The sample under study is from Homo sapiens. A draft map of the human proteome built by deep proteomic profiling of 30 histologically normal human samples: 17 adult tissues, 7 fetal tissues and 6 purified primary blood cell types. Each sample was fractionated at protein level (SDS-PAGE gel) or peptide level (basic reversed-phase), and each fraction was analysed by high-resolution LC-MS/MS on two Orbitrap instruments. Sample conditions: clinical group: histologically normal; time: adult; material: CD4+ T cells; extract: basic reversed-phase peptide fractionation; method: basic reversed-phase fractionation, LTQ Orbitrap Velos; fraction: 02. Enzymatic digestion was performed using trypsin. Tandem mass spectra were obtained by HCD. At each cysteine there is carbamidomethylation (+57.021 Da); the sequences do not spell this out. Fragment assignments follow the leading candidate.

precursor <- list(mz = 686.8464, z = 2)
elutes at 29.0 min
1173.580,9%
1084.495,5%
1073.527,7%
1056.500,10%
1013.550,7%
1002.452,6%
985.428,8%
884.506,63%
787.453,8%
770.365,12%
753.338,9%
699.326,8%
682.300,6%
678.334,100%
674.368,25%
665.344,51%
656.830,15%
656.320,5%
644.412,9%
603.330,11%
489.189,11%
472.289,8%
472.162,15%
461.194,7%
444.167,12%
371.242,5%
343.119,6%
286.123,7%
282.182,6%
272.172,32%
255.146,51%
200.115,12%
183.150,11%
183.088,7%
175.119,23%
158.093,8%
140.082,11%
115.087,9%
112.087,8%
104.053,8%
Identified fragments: y1 +R 175.119, y2 +P 272.172, y3 +V 371.242, y4 +T 472.289, y5 +M 603.330, y6 +A 674.368, y7 +I 787.453, y8 +P 884.506, y9 +E 1013.550, y10 +C 1173.580, b1 +(+43.01)-R 200.115, b3 +CE 489.189, b5 +PI 699.326, b6 +A 770.365, b8 +MT 1002.452, y1-NH3 158.093, y2-NH3 255.146, b2-NH3 343.119, b3-NH3 472.162, b5-NH3 682.300, b6-NH3 753.338, b8-NH3 985.428, b9-NH3 1084.495, a3 461.194, prec-NH3 2+ 678.334, internal PIA 282.182, imm M 104.053, imm R-NH3 112.087
Call: (+43.01)-RCEPIAMTVPR
Confidence: almost certain, 99%
Formula: C56H97N19O17S2
Theoretical neutral mass: 1371.6751 Da
Share of listed intensity explained: 75%
Bond coverage: 10 of 10